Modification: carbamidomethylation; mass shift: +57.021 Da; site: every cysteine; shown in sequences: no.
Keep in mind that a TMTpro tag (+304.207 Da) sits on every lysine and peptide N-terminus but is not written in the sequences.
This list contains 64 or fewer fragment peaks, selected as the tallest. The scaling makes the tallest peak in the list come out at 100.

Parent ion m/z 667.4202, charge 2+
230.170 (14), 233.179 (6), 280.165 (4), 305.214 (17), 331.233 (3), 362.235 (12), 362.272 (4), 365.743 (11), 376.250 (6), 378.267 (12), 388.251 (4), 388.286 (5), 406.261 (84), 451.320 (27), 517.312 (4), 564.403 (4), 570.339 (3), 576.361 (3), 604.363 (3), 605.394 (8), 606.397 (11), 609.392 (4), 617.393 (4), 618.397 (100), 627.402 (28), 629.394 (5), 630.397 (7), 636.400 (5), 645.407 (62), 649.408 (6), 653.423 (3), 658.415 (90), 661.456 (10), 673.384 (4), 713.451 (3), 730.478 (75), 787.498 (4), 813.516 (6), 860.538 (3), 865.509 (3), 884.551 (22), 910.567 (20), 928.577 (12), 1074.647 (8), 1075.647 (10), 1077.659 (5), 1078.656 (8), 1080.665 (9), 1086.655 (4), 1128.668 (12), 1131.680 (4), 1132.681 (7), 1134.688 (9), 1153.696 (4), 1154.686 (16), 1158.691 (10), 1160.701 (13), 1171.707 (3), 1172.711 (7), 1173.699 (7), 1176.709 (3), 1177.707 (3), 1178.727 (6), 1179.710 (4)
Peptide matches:
  TPTS[Dehydrated]PLK (confidence 45%)
  TPTS[Dehydrated]PIK (confidence 45%)
Leucine and isoleucine cannot be told apart here.
Peak labels, assuming the first: 280.165 (internal S[Dehydrated]PL), 305.214 (intact tag), 365.743 (y4++), 378.267 (a1), 406.261 (b1), 451.320 (y1), 564.403 (y2), 576.361 (a3), 604.363 (b3), 658.415 (precursor-H2O++), 661.456 (y3), 673.384 (b4), 713.451 (y4-NH3), 730.478 (y4), 813.516 (y5-H2O), 865.509 (b6-H2O), 910.567 (y6-H2O), 928.577 (y6)

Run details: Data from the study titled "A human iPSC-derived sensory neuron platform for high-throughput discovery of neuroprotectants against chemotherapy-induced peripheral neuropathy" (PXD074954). Sampled organism(s): Homo sapiens. Proteolytic enzyme: trypsin. Fragment spectra were generated by HCD and measured on Orbitrap Ascend.